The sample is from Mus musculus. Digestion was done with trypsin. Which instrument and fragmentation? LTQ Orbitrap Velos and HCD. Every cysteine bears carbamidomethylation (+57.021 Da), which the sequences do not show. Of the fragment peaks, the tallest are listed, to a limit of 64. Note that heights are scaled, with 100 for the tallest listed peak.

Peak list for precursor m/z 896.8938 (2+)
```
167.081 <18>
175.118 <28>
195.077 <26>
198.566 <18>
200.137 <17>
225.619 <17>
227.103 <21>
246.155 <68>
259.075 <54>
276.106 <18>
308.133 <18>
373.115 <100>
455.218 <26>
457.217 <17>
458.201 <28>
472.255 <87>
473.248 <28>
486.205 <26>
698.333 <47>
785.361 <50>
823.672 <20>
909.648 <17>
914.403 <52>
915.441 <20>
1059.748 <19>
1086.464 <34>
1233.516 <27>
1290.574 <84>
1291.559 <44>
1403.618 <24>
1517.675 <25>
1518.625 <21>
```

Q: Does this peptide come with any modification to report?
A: Yes, it is modified: oxidation on M2.

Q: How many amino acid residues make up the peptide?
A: Number of residues: 16.

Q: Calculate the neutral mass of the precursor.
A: 1791.773 Da, which is the difference m/z − 1.00728 multiplied by 2.

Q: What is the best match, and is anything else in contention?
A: QM[+15.9949]NLGFGDESPEPEAR
ID confidence: very strong, 99%

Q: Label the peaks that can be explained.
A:
373.115: b_3-NH3
472.255: y_4
1290.574: y_12
246.155: y_2
259.075: b_2-NH3
914.403: y_8
785.361: y_7
698.333: y_6
1086.464: y_10
175.118: y_1
1233.516: y_11
486.205: b_4-NH3
455.218: y_4-NH3
1517.675: y_14
1403.618: y_13
227.103: internal-PE
276.106: b_2

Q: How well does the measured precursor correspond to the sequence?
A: Expected m/z 896.8940; deviation -0.2 ppm.

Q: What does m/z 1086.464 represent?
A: You are looking at y_10 at m/z 1086.464, which corresponds to the last 10 residues (GDESPEPEAR), charge 1+.